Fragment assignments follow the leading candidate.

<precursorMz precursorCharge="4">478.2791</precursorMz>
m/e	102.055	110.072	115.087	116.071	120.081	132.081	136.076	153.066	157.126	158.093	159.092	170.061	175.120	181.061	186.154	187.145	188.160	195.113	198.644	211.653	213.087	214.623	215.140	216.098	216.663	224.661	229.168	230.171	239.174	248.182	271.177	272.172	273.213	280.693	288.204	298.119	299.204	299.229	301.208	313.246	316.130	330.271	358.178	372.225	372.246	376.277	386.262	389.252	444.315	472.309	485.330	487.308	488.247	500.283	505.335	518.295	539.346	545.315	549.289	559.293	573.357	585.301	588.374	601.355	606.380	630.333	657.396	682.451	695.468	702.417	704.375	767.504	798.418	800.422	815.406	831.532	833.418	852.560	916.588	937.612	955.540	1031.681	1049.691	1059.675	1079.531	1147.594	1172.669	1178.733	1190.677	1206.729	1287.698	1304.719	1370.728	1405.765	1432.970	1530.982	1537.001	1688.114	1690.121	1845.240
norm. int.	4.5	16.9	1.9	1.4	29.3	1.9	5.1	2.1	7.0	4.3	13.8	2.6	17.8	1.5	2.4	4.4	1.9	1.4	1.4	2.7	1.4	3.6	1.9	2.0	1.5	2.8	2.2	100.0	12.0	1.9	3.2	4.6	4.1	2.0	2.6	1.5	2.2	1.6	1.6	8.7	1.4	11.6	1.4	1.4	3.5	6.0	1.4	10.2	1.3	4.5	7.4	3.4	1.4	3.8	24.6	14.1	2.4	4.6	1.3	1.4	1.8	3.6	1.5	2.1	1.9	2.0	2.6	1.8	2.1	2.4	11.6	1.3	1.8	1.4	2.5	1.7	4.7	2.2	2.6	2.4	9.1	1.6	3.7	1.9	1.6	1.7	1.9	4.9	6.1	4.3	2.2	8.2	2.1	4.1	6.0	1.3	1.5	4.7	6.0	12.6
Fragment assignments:
  175.120 y1 +R
  288.204 y2 +I
  389.252 y3 +T
  518.295 y4 +E
  704.375 y5 +W
  833.418 y6 +E
  1190.677 y7 +K[TMT6plex]
  1304.719 y8 +N
  1405.765 y9 +T
  505.335 b2 +[TMT6plex]-KF
  606.380 b3 +T
  539.346 b5++ +NK[TMT6plex]
  1206.729 b6 +E
  158.093 y1-NH3
  271.177 y2-NH3
  372.225 y3-NH3
  500.283 y4-H2O
  815.406 y6-H2O
  1172.669 y7-H2O
  1287.698 y8-NH3
  588.374 b3-H2O
  702.417 b4-H2O
  1059.675 b5-H2O
  330.271 a1
  1178.733 a6
  573.357 int. TNK[TMT6plex]
  601.355 int. NK[TMT6plex]E
  102.055 E immonium
  120.081 F immonium
  159.092 W immonium
  230.171 tag ion
Possible sequences:
1. [TMT6plex]-KFTNK[TMT6plex]EWETIR (prob. 55%)
2. K[TMT6plex]FTNK[TMT6plex]EWETIR (prob. 40%)
Too few site-determining ions to place the modification firmly.
Protein: L-aminoadipate-semialdehyde dehydrogenase-phosphopantetheinyl transferase (AASDHPPT, Q9NRN7) | Protein positions: 151-161

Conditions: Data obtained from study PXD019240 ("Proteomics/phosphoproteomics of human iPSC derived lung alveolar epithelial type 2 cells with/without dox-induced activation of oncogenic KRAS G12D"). In terms of species, the sample is from Homo sapiens. Recorded for this sample: strain: iPSC line with NKX2-1 GFP and SFTPC tdTomato reporters; material: iPSC-derived alveolar epithelial type 2 cells; genotype: doxycycline-inducible KRAS G12D in AAVS1; extract: whole proteome; tmt mix: doxycycline vs vehicle. Digestion protease: trypsin. The experiment used Q Exactive HF-X as its mass spectrometer. Processing: isotope clusters collapsed and converted to charge 1; other peaks left as measured.